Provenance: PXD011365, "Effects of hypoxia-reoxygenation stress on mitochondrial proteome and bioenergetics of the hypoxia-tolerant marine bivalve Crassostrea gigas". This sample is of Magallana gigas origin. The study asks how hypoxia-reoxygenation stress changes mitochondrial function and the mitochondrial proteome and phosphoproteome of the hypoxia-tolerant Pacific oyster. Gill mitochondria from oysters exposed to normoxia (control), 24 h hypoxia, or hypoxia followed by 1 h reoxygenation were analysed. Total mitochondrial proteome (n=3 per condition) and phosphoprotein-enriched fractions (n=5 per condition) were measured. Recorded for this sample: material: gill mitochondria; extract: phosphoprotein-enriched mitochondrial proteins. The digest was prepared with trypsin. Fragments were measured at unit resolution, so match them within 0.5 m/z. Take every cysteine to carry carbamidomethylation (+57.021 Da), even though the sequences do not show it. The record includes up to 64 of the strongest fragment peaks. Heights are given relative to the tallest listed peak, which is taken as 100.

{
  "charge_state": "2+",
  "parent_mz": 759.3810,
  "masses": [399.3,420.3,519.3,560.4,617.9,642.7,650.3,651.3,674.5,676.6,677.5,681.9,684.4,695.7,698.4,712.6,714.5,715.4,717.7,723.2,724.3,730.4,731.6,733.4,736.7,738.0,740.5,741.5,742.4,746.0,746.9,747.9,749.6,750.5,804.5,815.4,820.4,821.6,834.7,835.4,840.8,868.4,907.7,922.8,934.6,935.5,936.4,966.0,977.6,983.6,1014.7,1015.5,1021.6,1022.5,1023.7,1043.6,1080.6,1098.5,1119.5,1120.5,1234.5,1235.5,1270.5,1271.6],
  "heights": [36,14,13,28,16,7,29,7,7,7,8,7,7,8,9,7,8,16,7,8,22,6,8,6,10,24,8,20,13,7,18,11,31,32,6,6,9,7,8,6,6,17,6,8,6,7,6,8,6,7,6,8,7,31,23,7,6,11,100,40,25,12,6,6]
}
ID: LGIDPSDAVMVGDTK
Confidence in the match: confident, 99%
PTMs: none | Elemental formula: C64H108N16O24S | Matched intensity: 58% | Stretches of unproven order: L1-G2, G12-D13, T14-K15
Peaks accounted for:
420.3	y4+
519.3	y5+ +V
650.3	y6+ +M
749.6	y7+ +V
820.4	y8+ +A
935.5	y9+ +D
1022.5	y10+ +S
1119.5	y11+ +P
560.4	y11++
1234.5	y12+ +D
617.9	y12++
674.5	y13++ +I
399.3	b4+
698.4	b7+ +PSD
868.4	b9+ +AV
1098.5	b11+ +MV
1270.5	b13+ +GD
1080.6	b11-H2O+
750.5	precursor-H2O++
651.3	y6+ isotope
1023.7	y10+ isotope
1120.5	y11+ isotope
1235.5	y12+ isotope